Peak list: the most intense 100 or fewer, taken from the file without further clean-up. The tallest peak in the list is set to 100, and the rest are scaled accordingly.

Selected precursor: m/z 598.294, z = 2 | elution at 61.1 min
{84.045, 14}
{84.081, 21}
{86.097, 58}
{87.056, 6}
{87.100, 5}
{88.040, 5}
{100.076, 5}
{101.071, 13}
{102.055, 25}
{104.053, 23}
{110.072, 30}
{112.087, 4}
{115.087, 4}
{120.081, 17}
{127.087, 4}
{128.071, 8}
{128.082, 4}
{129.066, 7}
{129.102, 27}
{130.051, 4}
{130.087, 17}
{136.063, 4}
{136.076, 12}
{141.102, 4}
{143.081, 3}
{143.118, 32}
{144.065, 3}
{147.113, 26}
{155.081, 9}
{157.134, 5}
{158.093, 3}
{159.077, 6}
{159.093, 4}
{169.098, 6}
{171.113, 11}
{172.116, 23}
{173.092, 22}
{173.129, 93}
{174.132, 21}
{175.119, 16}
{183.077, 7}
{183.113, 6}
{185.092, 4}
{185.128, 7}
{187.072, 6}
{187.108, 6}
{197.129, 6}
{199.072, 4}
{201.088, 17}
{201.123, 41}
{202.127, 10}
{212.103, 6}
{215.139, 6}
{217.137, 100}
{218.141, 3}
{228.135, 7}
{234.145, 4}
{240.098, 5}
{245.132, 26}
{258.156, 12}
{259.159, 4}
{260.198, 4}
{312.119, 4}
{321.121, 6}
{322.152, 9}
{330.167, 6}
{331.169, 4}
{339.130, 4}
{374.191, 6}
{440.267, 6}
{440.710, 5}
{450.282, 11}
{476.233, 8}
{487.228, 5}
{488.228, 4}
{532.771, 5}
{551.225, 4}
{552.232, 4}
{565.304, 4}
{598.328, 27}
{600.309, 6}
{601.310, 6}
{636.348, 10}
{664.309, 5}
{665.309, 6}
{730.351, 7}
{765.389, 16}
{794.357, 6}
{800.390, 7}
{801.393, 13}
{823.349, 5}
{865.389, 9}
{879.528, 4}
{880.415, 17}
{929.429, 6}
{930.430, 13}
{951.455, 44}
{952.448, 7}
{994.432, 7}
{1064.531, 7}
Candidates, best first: {"MLADEADRFK": "99%"}
Theoretical neutral mass: 1194.5703 Da
Explained intensity: 41%
Backbone bonds with an ion: 8 of 9
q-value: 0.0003
From protein: Protein containing ALS2cr12 (ALS2CR12) signature (B0507.8, Q22882)
Protein's organism: Caenorhabditis elegans
Neutral mass: 1194.573 Da
Peak annotations: 217.14 is a2+ | 86.10 is immonium L/I | 951.46 is y8+ | 129.10 is y1-H2O+ | 245.13 is b2+ | 147.11 is y1+ | 102.06 is immonium E | 104.05 is immonium M | 84.08 is immonium K-NH3 | 120.08 is immonium F | 880.42 is y7+ | 130.09 is y1-NH3+ | 765.39 is y6+ | 84.05 is immonium E-H2O | 450.28 is y3+ | 636.35 is y5+ | 476.23 is y8++ | 1064.53 is y9+ | 374.19 is y6-H2O++ | 532.77 is y9++ | 88.04 is immonium D | 440.71 is y7++ | 87.10 is immonium L/I M+1 | 112.09 is immonium R-NH3 | 565.30 is y4+ | 218.14 is a2+ M+1

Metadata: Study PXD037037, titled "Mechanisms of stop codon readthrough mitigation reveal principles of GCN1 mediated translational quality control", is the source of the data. Species listed for the study: Caenorhabditis elegans and Homo sapiens. The proteins underwent trypsin digestion. Spectra were acquired by HCD fragmentation; the instrument was Q Exactive HF.